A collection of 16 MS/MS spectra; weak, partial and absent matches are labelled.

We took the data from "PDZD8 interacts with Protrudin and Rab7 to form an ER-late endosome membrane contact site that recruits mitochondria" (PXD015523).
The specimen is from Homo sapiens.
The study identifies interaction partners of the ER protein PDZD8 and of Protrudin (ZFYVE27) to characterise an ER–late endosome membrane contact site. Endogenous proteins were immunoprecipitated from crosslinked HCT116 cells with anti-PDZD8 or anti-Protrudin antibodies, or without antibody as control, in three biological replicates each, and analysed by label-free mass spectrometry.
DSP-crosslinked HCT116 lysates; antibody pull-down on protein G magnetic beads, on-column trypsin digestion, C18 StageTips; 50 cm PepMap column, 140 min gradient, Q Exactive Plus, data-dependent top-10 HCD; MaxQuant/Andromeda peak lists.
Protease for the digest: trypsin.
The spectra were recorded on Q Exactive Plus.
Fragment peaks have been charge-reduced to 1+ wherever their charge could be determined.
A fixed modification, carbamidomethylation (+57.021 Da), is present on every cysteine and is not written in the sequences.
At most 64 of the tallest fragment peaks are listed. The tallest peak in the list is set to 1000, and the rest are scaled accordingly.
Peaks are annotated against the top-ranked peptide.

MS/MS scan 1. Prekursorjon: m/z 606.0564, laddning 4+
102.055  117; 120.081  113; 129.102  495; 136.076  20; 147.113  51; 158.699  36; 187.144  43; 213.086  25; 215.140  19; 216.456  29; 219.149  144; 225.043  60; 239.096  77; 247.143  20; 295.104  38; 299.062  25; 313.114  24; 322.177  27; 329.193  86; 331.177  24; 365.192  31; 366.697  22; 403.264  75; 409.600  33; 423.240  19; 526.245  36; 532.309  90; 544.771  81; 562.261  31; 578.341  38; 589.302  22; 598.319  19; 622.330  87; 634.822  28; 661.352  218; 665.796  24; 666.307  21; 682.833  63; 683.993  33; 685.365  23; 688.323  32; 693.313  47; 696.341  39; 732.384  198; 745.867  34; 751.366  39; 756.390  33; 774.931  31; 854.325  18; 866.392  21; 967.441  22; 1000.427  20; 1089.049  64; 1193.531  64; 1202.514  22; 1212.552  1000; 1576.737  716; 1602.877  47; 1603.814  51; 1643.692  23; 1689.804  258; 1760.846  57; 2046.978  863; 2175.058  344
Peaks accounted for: y(1) at 147.113, y(4) at 403.264, y(5) at 532.309, y(6) at 661.352, y(6)^2 at 331.177, y(7) at 732.384, y(7)^2 at 366.697, y(8)^2 at 423.240, y(19) at 2046.978, y(20) at 2175.058, b(2) at 247.143, b(12)^2 at 682.833, b(14) at 1576.737, b(14)^3 at 526.245, b(15) at 1689.804, b(16) at 1760.846, y(1)-H2O at 129.102, y(6)-H2O^2 at 322.177, a(2) at 219.149, internal PD at 213.086, imm(E) at 102.055, imm(F) at 120.081, imm(Y) at 136.076
Candidate sequences:
1. FVKPGAENSRDYPDLAEEAGKK (confidence 90%)
Modifications: none | Cleavages seen: 9 of 21 | Measured neutral mass: 2420.196 Da | Order not shown by the fragments: F1-V2, P4-Y12, P13-D14, A19-K21

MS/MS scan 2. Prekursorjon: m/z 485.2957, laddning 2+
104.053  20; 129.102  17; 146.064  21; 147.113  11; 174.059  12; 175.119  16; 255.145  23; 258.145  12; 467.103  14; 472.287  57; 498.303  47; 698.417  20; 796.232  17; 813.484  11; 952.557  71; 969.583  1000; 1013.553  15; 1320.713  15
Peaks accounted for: y(1) at 175.119, y(4) at 472.287, y(7) at 813.484, b(4) at 498.303, b(6) at 698.417, y(2)-NH3 at 255.145, precursor at 969.583
Candidate sequences:
1. RLLDSLPR (confidence 90%)
Modifications: none | Cleavages seen: 4 of 7 | Measured neutral mass: 968.577 Da | Order not shown by the fragments: L2-D4, S5-L6

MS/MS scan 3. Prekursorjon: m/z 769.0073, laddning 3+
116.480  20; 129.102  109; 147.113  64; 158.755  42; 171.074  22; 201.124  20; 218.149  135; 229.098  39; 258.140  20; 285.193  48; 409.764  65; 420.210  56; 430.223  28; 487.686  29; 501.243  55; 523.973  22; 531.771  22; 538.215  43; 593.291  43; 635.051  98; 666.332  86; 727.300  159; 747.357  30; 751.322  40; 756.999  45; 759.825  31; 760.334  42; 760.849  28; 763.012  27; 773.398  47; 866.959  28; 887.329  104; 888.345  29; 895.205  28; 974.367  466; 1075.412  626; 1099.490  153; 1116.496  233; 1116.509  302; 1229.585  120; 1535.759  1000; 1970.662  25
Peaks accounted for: y(1) at 147.113, y(11)^2 at 666.332, b(8) at 887.329, b(9) at 974.367, b(9)^2 at 487.686, b(14)^2 at 759.825, y(1)-H2O at 129.102, y(2)-H2O at 258.140, b(14)-NH3^2 at 751.322, precursor-H2O^3 at 763.012, b(14)^2+i at 760.334
Candidate sequences:
1. GGQCHPSYSSNQSKHSTWEK (confidence 60%)
Measured neutral mass: 2304.000 Da

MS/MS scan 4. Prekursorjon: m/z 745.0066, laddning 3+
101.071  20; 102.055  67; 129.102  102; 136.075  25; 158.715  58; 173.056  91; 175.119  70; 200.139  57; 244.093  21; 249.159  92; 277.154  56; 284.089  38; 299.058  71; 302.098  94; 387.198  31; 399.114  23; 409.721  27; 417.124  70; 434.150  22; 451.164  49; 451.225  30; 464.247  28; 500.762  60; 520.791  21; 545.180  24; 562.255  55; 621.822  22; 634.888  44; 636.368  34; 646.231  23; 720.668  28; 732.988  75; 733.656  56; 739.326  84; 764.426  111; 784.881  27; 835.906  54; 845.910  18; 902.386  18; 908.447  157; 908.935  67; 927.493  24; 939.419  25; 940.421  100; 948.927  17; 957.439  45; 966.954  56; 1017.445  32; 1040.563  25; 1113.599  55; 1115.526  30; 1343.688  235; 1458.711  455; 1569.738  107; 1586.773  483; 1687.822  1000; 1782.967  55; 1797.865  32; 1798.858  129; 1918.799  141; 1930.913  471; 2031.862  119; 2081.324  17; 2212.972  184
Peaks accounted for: y(13) at 1586.773, y(14) at 1687.822, y(15)^2 at 908.447, b(10)^2 at 621.822, b(12) at 1458.711, y(1)-H2O at 129.102, y(2)-H2O at 200.139, y(13)-NH3 at 1569.738, y(13)-H2O^2 at 784.881, y(14)-NH3^2 at 835.906, y(15)-H2O at 1797.865, y(15)-NH3 at 1798.858, precursor-NH3^3 at 739.326, imm(Q) at 101.071, imm(E) at 102.055, imm(Y) at 136.075
Candidate sequences:
1. [+42.0106]-MDEQTGRLRLDTYCM[+15.9949]SAK (confidence 70%)
Measured neutral mass: 2231.998 Da

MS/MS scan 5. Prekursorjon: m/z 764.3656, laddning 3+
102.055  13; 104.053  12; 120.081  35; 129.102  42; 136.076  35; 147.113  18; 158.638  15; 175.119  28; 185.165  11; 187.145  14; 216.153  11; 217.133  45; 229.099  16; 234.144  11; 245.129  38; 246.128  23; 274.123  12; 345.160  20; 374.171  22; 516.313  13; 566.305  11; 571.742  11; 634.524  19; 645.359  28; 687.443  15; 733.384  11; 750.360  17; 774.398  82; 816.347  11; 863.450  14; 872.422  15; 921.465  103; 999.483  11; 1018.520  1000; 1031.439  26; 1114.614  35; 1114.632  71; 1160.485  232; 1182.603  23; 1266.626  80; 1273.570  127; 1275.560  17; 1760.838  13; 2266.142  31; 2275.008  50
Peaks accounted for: y(1) at 175.119, y(4) at 516.313, y(5) at 645.359, y(6) at 774.398, y(7) at 921.465, y(8) at 1018.520, y(9)^2 at 566.305, b(11) at 1031.439, b(12) at 1160.485, b(13) at 1273.570, b(12)-H2O^2 at 571.742, internal PF-CO at 217.133, internal PF at 245.129, internal MEI at 374.171, imm(E) at 102.055, imm(M) at 104.053, imm(F) at 120.081
Candidate sequences:
1. ADGTGPTKGDMEIPFEEVLER (confidence 90%)
Modifications: none | Cleavages seen: 8 of 20 | Measured neutral mass: 2290.075 Da | Order not shown by the fragments: A1-M11, V18-E20

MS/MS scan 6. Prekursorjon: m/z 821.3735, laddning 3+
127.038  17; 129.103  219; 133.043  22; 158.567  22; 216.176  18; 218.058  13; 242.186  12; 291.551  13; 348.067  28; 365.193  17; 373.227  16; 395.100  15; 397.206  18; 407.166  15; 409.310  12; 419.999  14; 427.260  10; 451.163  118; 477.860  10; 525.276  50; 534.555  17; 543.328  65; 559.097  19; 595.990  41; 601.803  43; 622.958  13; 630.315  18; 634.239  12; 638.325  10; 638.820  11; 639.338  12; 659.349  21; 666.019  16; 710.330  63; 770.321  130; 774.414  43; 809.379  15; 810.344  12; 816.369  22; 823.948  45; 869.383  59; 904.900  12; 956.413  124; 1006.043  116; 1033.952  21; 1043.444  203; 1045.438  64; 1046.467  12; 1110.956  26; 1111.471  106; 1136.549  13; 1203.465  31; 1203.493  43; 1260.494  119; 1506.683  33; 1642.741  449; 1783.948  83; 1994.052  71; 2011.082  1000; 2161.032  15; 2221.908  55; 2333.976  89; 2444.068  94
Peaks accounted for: y(3) at 397.206, y(6) at 770.321, y(7) at 869.383, y(8) at 956.413, y(9) at 1043.444, y(10) at 1203.465, y(11) at 1260.494, y(19)^2 at 1045.438, y(20)^2 at 1110.956, y(21) at 2333.976, b(2) at 242.186, b(3) at 373.227, b(5) at 543.328, b(11)^2 at 601.803, b(12)^2 at 630.315, b(13)^2 at 710.330, b(14) at 1506.683, y(1)-H2O at 129.103, imm(C(cam)) at 133.043
Candidate sequences:
1. KLMGIKSEDEAGCSSVDEESYK (confidence 99%)
Modifications: only the fixed ones | Cleavages seen: 11 of 21 | Measured neutral mass: 2461.099 Da | Order not shown by the fragments: G4-I5, K6-A11, D17-E19, S20-K22

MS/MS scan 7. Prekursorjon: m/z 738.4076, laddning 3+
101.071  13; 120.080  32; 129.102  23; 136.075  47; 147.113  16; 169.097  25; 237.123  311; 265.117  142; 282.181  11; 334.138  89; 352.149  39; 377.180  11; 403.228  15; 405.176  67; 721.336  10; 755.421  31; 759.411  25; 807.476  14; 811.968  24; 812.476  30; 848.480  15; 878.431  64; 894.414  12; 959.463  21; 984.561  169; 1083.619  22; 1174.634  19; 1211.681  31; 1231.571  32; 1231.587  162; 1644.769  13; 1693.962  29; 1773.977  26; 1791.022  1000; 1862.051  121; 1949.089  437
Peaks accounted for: y(7) at 759.411, y(9) at 984.561, y(10) at 1083.619, y(11) at 1211.681, y(14)^2 at 755.421, y(15)^2 at 811.968, y(16) at 1693.962, y(17) at 1791.022, y(18) at 1862.051, y(19) at 1949.089, b(2) at 265.117, b(3) at 352.149, y(17)-NH3 at 1773.977, b(3)-H2O at 334.138, b(4)-H2O at 405.176, a(2) at 237.123, internal AP at 169.097, internal PAI at 282.181, imm(Q) at 101.071, imm(F) at 120.080, imm(Y) at 136.075, y(15)^2+i at 812.476
Candidate sequences:
1. TYSAPAINAIQVPKPFSGPVR (confidence 99%)
Modifications: none | Cleavages seen: 10 of 20 | Measured neutral mass: 2212.201 Da | Order not shown by the fragments: T1-Y2, N8-I10, P13-K14, P15-R21

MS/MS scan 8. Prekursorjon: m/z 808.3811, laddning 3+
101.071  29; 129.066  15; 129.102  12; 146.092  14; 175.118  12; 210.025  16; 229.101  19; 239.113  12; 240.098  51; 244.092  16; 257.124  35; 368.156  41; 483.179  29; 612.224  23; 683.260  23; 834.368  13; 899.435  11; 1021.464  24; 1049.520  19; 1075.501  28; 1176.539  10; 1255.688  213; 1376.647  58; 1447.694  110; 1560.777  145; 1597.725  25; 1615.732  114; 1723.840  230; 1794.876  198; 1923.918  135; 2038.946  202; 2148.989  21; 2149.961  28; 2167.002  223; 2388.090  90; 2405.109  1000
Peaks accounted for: y(1) at 175.118, y(19) at 2167.002, y(21)^2 at 1176.539, b(2) at 129.066, b(3) at 257.124, b(7) at 834.368, b(20) at 2149.961, b(20)^2 at 1075.501, y(19)-H2O at 2148.989, b(3)-H2O at 239.113, b(3)-NH3 at 240.098, a(2) at 101.071
Candidate sequences:
1. AGQWYVETGVADRGGRSDDEVR (confidence 90%)
Modifications: none | Cleavages seen: 6 of 21 | Measured neutral mass: 2422.121 Da | Order not shown by the fragments: W4-E7, T8-E20

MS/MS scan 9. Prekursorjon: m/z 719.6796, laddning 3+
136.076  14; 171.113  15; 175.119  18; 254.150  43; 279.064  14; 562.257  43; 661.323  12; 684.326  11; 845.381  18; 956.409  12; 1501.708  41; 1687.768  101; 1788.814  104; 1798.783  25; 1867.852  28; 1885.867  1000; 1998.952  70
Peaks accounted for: y(1) at 175.119, y(18) at 1998.952, b(17) at 1788.814, b(18) at 1885.867, b(18)-H2O at 1867.852
Candidate sequences:
1. ASWRACCPPASPAAPHAPPR (confidence 60%)
Measured neutral mass: 2156.017 Da

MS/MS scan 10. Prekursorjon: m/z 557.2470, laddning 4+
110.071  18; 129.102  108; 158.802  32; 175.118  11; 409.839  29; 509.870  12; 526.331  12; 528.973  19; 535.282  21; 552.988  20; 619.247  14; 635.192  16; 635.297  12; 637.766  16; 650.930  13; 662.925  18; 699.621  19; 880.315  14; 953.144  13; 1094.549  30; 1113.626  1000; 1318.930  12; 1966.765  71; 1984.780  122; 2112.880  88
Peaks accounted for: y(1) at 175.118, y(11)^2 at 637.766, y(16)^3 at 619.247, y(17) at 1984.780, y(18) at 2112.880, y(18)^4 at 528.973, y(17)-H2O at 1966.765, precursor-NH3^4 at 552.988, imm(H) at 110.071
Candidate sequences:
1. LKENTNHDDSSRDSYSSDR (confidence 90%)
Modifications: none | Cleavages seen: 5 of 18 | Measured neutral mass: 2224.959 Da | Order not shown by the fragments: N4-D8, D9-D18

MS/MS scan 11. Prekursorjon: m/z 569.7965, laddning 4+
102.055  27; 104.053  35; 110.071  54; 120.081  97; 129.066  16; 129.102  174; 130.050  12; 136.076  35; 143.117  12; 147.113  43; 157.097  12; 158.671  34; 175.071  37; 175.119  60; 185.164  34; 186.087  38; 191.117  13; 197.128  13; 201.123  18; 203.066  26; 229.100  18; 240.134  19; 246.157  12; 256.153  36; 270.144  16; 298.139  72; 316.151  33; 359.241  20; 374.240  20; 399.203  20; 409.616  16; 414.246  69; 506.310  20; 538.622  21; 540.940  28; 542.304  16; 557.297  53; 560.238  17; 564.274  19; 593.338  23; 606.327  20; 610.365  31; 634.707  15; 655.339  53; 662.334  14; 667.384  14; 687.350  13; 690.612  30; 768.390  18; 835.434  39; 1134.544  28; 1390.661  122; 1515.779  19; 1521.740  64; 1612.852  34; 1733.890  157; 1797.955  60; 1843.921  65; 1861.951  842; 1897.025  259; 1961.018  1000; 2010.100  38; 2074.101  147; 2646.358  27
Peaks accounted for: y(1) at 175.119, y(4) at 506.310, y(13)^3 at 540.940, y(14) at 1733.890, y(15) at 1861.951, y(16) at 1961.018, y(17) at 2074.101, b(2) at 203.066, b(3) at 316.151, y(15)-CH4SO at 1797.955, y(16)-CH4SO at 1897.025, y(17)-CH4SO at 2010.100, b(3)-H2O at 298.139, b(10)-NH3^2 at 564.274, a(2) at 175.071, internal SI at 201.123, imm(E) at 102.055, imm(M) at 104.053, imm(F) at 120.081
Candidate sequences:
1. DSIVQLCTARPERPM[+15.9949]AFLR (confidence 90%)
Modifications: oxidation on M15 | Cleavages seen: 7 of 18 | Measured neutral mass: 2275.157 Da | Order not shown by the fragments: D1-S2, C7-M15, A16-L18

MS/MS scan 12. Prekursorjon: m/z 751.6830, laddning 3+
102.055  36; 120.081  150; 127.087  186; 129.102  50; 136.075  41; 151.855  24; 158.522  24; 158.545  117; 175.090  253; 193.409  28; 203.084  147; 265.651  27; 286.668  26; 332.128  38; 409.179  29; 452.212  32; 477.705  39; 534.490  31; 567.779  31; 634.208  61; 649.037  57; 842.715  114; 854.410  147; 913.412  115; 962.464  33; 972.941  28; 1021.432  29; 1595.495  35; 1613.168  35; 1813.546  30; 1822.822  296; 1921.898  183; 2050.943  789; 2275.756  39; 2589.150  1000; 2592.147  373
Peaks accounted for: y(15)^2 at 854.410, y(16) at 1822.822, y(17) at 1921.898, y(18) at 2050.943, b(2) at 203.084, b(3) at 332.128, y(1)-H2O at 129.102, a(2) at 175.090, imm(E) at 102.055, imm(Y) at 136.075
Candidate sequences:
1. AMEVDERPTEQYSDIGGLDK (confidence 60%)
Measured neutral mass: 2252.027 Da

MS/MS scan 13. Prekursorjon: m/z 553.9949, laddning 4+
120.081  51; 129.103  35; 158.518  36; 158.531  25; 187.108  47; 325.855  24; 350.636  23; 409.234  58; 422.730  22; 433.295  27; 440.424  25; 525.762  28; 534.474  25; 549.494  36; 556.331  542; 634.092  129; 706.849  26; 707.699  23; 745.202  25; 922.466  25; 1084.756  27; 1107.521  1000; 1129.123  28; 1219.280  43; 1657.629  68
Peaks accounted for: y(9)^2 at 525.762, y(10) at 1107.521, precursor-H2O^4 at 549.494, internal SV at 187.108
Candidate sequences:
1. WGSVCSENWGLTEAMVACR (confidence 60%)
Measured neutral mass: 2211.950 Da

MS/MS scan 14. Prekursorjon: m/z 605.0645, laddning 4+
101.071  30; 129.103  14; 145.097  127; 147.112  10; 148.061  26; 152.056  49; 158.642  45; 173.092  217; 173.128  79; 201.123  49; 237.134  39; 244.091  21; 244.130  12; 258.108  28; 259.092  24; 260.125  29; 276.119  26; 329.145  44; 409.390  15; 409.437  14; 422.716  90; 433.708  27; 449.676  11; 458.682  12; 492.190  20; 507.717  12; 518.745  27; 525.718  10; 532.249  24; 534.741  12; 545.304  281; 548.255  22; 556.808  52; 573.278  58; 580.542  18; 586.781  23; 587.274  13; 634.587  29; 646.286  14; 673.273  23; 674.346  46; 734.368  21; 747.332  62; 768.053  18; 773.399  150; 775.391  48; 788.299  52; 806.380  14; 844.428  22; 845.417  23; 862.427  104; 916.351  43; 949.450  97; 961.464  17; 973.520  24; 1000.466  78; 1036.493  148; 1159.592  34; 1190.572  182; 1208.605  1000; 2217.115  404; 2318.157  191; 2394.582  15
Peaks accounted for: y(1) at 147.112, y(6) at 545.304, y(8) at 773.399, b(10) at 1036.493, b(10)^2 at 518.745, b(13)^2 at 674.346, y(1)-H2O at 129.103, y(3)-NH3 at 244.130
Candidate sequences:
1. KEGSYSSLSPPTLTPVMPVNAGGK (confidence 60%)
Measured neutral mass: 2416.229 Da

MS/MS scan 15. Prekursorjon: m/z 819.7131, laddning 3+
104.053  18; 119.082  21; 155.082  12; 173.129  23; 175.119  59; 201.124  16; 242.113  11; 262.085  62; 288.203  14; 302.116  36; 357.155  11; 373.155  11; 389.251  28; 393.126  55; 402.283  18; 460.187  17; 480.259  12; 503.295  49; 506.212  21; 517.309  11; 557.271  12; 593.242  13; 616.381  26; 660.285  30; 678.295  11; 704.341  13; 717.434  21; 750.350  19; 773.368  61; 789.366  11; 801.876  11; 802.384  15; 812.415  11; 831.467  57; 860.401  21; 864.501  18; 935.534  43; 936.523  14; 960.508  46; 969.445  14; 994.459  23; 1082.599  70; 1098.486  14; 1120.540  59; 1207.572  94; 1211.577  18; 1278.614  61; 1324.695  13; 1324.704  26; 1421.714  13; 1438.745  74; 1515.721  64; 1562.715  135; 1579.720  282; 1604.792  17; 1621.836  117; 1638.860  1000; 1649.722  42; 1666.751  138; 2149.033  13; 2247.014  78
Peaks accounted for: y(1) at 175.119, y(2) at 288.203, y(3) at 389.251, y(4) at 503.295, y(5) at 616.381, y(6) at 717.434, y(7) at 831.467, y(8) at 960.508, y(9) at 1120.540, y(10) at 1207.572, y(11) at 1278.614, y(14) at 1579.720, y(15) at 1666.751, b(2) at 262.085, b(3) at 393.126, b(4) at 506.212, b(6) at 678.295, y(14)-CH4SO at 1515.721, y(15)-NH3 at 1649.722, b(6)-H2O at 660.285, b(7)-H2O at 773.368, b(8)-H2O at 860.401, internal PG at 155.082, internal IS-CO at 173.129, internal IS at 201.124, internal SPG at 242.113, internal PGM[+15.9949] at 302.116, internal PGM[+15.9949]A at 373.155, internal PGM[+15.9949]AS at 460.187, imm(M) at 104.053
Candidate sequences:
1. TCMIATISPGM[+15.9949]ASCENTLNTLR (confidence 95%)
Modifications: oxidation on M11 | Cleavages seen: 17 of 21 | Measured neutral mass: 2456.117 Da | Order not shown by the fragments: T1-C2, A5-T6, P9-M11

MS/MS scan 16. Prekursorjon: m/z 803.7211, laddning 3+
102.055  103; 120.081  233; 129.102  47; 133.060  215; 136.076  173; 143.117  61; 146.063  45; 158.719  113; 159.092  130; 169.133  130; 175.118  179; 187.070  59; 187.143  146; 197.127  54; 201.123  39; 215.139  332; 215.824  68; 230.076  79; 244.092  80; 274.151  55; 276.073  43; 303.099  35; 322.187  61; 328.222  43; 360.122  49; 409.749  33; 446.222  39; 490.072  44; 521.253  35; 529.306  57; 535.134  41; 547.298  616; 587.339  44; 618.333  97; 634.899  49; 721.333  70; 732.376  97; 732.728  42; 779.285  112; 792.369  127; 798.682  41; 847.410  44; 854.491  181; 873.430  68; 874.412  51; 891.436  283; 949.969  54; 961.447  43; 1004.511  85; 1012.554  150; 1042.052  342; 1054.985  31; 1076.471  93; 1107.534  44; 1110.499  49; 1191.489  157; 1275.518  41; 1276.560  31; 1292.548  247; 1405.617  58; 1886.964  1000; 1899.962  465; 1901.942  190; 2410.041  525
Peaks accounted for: y(1) at 175.118, y(2) at 322.187, y(4) at 547.298, y(4)^2 at 274.151, y(5) at 618.333, y(6) at 732.376, y(7) at 847.410, y(8) at 961.447, y(9) at 1076.471, y(10) at 1191.489, y(11) at 1292.548, y(12) at 1405.617, b(7) at 792.369, b(8) at 891.436, b(9) at 1004.511, y(11)-NH3 at 1275.518, b(8)-H2O at 873.430, b(8)-NH3 at 874.412, a(2) at 143.117, internal ILT at 328.222, imm(F) at 120.081
Candidate sequences:
1. VAFCTVNVILTDDNDNAPQFR (confidence 99%)
Modifications: only the fixed ones | Cleavages seen: 13 of 20 | Measured neutral mass: 2408.141 Da | Order not shown by the fragments: V1-N7, P18-Q19